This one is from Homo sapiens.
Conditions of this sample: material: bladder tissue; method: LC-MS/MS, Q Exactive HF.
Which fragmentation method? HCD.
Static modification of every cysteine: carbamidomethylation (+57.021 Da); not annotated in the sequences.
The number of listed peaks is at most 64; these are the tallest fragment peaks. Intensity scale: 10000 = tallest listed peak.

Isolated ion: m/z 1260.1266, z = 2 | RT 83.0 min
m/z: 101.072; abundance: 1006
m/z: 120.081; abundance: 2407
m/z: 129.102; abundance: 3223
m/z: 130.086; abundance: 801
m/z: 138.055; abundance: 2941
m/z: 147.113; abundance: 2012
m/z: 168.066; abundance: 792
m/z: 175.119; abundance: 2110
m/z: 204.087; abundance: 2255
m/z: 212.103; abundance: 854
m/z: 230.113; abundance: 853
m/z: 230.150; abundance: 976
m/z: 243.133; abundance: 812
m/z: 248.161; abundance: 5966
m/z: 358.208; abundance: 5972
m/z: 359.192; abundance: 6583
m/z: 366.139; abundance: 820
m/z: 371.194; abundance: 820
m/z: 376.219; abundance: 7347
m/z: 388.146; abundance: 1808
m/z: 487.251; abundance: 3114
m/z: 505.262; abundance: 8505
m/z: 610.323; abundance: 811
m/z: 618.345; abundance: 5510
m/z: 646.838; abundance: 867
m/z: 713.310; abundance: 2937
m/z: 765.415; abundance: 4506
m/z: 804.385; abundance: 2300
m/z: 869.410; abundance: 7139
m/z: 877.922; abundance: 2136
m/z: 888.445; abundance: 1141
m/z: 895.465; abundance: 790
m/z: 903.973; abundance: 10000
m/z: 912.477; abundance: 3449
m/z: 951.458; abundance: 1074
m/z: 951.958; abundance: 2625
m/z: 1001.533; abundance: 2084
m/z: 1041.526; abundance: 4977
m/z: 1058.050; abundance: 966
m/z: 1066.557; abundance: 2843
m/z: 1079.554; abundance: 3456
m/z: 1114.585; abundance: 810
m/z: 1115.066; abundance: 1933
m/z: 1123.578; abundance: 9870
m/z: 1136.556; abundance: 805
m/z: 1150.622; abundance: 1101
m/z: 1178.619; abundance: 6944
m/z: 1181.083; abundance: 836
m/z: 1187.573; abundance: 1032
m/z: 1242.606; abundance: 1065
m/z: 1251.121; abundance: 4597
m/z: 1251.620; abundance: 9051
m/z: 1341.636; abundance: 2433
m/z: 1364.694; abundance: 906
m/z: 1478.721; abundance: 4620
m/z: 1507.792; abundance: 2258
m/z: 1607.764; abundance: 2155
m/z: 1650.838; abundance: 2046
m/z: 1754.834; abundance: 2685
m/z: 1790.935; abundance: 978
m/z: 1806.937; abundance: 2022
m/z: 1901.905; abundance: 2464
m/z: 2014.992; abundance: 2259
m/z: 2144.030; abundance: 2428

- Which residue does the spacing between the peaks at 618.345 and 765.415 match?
  Taking the difference yields 147.070, in agreement with phenylalanine (F), residue mass 147.068.

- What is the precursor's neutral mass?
  2518.239 Da [(m/z − 1.00728) × 2].

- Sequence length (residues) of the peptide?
  A total of 22 residues.

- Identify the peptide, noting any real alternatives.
  ASDNPLDRPLVGQDEFFLEQTK
Match confidence: 99%
Not ruled out: n/a

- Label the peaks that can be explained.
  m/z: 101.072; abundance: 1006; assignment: Imm-Q
m/z: 120.081; abundance: 2407; assignment: Imm-F
m/z: 129.102; abundance: 3223; assignment: y_1-18
m/z: 130.086; abundance: 801; assignment: y_1-17
m/z: 138.055; abundance: 2941; assignment: ?
m/z: 147.113; abundance: 2012; assignment: y_1
m/z: 168.066; abundance: 792; assignment: ?
m/z: 175.119; abundance: 2110; assignment: ?
m/z: 204.087; abundance: 2255; assignment: ?
m/z: 212.103; abundance: 854; assignment: int. NP
m/z: 230.113; abundance: 853; assignment: int. QT
m/z: 230.150; abundance: 976; assignment: y_2-18
m/z: 243.133; abundance: 812; assignment: int. LE
m/z: 248.161; abundance: 5966; assignment: y_2
m/z: 358.208; abundance: 5972; assignment: y_3-18
m/z: 359.192; abundance: 6583; assignment: y_3-17
m/z: 366.139; abundance: 820; assignment: ?
m/z: 371.194; abundance: 820; assignment: int. LEQ
m/z: 376.219; abundance: 7347; assignment: y_3
m/z: 388.146; abundance: 1808; assignment: b_4
m/z: 487.251; abundance: 3114; assignment: y_4-18
m/z: 505.262; abundance: 8505; assignment: y_4
m/z: 610.323; abundance: 811; assignment: int. PLVGQD
m/z: 618.345; abundance: 5510; assignment: y_5
m/z: 646.838; abundance: 867; assignment: ?
m/z: 713.310; abundance: 2937; assignment: b_7
m/z: 765.415; abundance: 4506; assignment: y_6
m/z: 804.385; abundance: 2300; assignment: b_15^2+
m/z: 869.410; abundance: 7139; assignment: b_8
m/z: 877.922; abundance: 2136; assignment: b_16^2+
m/z: 888.445; abundance: 1141; assignment: ?
m/z: 895.465; abundance: 790; assignment: y_7-17
m/z: 903.973; abundance: 10000; assignment: y_15^2+
m/z: 912.477; abundance: 3449; assignment: y_7
m/z: 951.458; abundance: 1074; assignment: b_17^2+
m/z: 951.958; abundance: 2625; assignment: ?
m/z: 1001.533; abundance: 2084; assignment: ?
m/z: 1041.526; abundance: 4977; assignment: y_8
m/z: 1058.050; abundance: 966; assignment: y_18-17^2+
m/z: 1066.557; abundance: 2843; assignment: y_18^2+
m/z: 1079.554; abundance: 3456; assignment: b_10
m/z: 1114.585; abundance: 810; assignment: ?
m/z: 1115.066; abundance: 1933; assignment: y_19-17^2+
m/z: 1123.578; abundance: 9870; assignment: y_19^2+
m/z: 1136.556; abundance: 805; assignment: b_20^2+
m/z: 1150.622; abundance: 1101; assignment: a_11
m/z: 1178.619; abundance: 6944; assignment: b_11
m/z: 1181.083; abundance: 836; assignment: y_20^2+
m/z: 1187.573; abundance: 1032; assignment: ?
m/z: 1242.606; abundance: 1065; assignment: ?
m/z: 1251.121; abundance: 4597; assignment: precursor-18^2+
m/z: 1251.620; abundance: 9051; assignment: precursor-17^2+
m/z: 1341.636; abundance: 2433; assignment: y_11
m/z: 1364.694; abundance: 906; assignment: ?
m/z: 1478.721; abundance: 4620; assignment: b_14
m/z: 1507.792; abundance: 2258; assignment: ?
m/z: 1607.764; abundance: 2155; assignment: b_15
m/z: 1650.838; abundance: 2046; assignment: y_14
m/z: 1754.834; abundance: 2685; assignment: b_16
m/z: 1790.935; abundance: 978; assignment: ?
m/z: 1806.937; abundance: 2022; assignment: y_15
m/z: 1901.905; abundance: 2464; assignment: b_17
m/z: 2014.992; abundance: 2259; assignment: b_18
m/z: 2144.030; abundance: 2428; assignment: b_19

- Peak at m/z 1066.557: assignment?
  At m/z 1066.557: y_18^2+, corresponding to the last 18 residues (PLDRPLVGQDEFFLEQTK), charge 2+.

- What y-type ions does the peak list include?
  y1, y2, y3, y4, y5, y6, y7, y8, y11, y14, y15, y18, y19 and y20.

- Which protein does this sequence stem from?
  Ribosome biogenesis protein NOP53 (NOP53, Q9NZM5), residues 197 to 218.

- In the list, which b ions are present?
  b4, b7, b8, b10, b11, b14, b15, b16, b17, b18, b19 and b20.